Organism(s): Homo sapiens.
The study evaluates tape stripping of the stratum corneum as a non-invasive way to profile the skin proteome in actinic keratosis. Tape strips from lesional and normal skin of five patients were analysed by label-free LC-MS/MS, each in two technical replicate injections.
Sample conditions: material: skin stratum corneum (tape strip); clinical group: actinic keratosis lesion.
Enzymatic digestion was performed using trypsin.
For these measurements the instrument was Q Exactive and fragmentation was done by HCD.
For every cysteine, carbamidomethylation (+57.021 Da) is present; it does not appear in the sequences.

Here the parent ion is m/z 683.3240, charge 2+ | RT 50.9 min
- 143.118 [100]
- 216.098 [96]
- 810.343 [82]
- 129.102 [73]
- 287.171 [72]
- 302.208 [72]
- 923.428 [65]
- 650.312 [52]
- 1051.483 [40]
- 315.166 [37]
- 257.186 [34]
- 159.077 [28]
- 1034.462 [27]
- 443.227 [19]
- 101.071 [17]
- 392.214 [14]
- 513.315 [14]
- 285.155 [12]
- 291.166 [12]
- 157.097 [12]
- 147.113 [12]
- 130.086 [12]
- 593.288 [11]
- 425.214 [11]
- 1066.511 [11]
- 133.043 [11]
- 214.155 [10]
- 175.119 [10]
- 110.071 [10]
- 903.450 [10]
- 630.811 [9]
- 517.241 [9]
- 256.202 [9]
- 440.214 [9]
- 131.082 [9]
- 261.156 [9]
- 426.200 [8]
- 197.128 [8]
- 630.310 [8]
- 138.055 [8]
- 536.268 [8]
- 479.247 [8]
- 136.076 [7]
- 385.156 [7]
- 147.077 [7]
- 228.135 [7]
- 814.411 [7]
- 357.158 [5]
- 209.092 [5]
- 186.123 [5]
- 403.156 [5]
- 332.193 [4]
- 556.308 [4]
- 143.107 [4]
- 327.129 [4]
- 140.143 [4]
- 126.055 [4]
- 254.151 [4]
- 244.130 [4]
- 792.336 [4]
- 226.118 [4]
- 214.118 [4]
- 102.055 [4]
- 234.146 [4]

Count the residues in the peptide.
Peptide length = 15 residues.

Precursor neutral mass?
1364.633 Da, obtained as 2 × (m/z − 1.00728).

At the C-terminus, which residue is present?
Lysine, i.e. K.

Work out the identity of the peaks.
147.11 (y1 +K); 234.15 (y2 +S); 291.17 (y3 +G); 392.21 (y4 +T); 479.25 (y5 +S); 536.27 (y6 +G); 593.29 (y7 +G); 650.31 (y8 +G); 810.34 (y9 +C); 923.43 (y10 +L); 1051.48 (y11 +Q); 159.08 (b2 +TG); 216.10 (b3 +G); 315.17 (b4 +V); 443.23 (b5 +Q); 556.31 (b6 +L); 129.10 (y1-H2O); 130.09 (y1-NH3); 792.34 (y9-H2O); 1034.46 (y11-NH3); 517.24 (y11-H2O++); 425.21 (b5-H2O); 426.20 (b5-NH3); 131.08 (a2); 287.17 (a4); 157.10 (GV internal); 214.12 (GGV internal); 228.14 (VQ internal); 285.16 (GVQ internal); 101.07 (immonium Q); 133.04 (immonium C(cam))

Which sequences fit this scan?
TGGVQLCGGGSTGSK
Confidence: 99%

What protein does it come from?
Corneodesmosin (CDSN, Q15517), residues 374 to 388.